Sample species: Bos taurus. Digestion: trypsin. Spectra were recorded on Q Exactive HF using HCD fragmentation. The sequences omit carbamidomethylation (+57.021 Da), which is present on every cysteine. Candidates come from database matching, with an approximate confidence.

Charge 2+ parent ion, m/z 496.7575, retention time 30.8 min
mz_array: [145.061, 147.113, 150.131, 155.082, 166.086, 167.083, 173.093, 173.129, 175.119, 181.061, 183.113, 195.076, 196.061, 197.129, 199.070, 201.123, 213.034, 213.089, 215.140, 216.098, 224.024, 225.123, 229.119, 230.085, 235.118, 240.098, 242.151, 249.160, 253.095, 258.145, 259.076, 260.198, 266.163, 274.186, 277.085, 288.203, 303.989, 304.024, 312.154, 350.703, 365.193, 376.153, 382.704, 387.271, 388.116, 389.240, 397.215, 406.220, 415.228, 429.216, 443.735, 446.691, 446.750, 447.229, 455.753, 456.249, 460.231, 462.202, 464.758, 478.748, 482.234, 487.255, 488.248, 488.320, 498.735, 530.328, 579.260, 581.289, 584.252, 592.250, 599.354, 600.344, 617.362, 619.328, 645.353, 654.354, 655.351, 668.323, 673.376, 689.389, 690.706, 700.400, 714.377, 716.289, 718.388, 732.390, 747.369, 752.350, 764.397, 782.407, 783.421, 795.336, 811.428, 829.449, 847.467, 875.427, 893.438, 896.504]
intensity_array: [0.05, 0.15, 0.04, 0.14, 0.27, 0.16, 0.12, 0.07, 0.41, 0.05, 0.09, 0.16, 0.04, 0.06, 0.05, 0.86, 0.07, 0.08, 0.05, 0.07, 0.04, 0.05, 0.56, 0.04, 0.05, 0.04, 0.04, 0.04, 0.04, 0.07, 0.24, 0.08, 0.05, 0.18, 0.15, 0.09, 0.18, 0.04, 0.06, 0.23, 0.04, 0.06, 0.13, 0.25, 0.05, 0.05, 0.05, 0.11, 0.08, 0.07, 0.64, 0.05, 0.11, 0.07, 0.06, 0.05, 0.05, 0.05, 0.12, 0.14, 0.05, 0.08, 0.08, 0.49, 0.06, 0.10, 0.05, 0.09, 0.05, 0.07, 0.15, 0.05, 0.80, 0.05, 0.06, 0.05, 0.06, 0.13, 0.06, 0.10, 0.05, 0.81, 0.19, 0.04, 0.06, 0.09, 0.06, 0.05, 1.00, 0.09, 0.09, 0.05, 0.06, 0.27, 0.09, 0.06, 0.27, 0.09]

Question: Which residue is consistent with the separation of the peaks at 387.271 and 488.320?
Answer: Observed difference: 101.049. Matching residue: threonine (T). Residue mass: 101.048.

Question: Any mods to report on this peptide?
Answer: Yes, the peptide carries oxidation on M3.

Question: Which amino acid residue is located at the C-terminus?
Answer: R, that is, arginine.

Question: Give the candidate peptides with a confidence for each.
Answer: VEM(ox)ETLVR [0.99]

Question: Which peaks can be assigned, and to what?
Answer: {"y1+ +R": 175.119, "y2+ +V": 274.186, "y3+ +L": 387.271, "y4+ +T": 488.320, "y5+ +E": 617.362, "y6+ +M(ox)": 764.397, "y6++": 382.704, "y7+ +E": 893.438, "y7++": 447.229, "b2+ +VE": 229.119, "b3+ +M(ox)": 376.153, "y5-H2O+": 599.354, "y6-CH4SO+": 700.400, "y6-NH3+": 747.369, "y6-CH4SO++": 350.703, "y7-H2O+": 875.427, "y7-CH4SO++": 415.228, "b3-CH4SO+": 312.154, "a2+": 201.123, "prec-CH4SO++": 464.758, "prec-NH3++": 488.248, "int(TL-H2O)": 197.129, "int(TL)": 215.140, "int(EM(ox)-H2O)": 259.076, "int(EM(ox))": 277.085}

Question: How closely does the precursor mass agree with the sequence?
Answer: Using the theoretical m/z of 496.7577, one obtains an error of -0.4 ppm.